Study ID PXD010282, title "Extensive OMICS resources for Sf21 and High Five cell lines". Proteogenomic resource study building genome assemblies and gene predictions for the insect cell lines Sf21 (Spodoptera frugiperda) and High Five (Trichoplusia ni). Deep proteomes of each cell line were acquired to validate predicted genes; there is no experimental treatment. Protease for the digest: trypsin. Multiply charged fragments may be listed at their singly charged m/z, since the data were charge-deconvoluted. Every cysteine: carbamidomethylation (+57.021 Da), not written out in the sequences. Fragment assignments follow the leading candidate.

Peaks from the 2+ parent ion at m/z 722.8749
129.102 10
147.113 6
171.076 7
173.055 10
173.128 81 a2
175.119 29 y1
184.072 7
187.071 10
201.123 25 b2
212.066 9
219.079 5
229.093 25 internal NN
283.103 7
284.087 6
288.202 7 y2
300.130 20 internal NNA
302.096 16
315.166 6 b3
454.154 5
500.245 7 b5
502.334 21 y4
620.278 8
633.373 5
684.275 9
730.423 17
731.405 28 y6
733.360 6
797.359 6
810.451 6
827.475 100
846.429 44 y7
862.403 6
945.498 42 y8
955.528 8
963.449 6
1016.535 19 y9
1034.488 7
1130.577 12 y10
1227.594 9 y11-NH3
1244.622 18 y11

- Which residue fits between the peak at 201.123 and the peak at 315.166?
  Gap 114.043: asparagine (N), residue mass 114.043.

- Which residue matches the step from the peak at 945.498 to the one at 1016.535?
  Measured gap 71.037 versus residue mass 71.037: a match to alanine (A).

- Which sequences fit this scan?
  TVNNAVDNDTILR
P(correct): 99%
Next best: -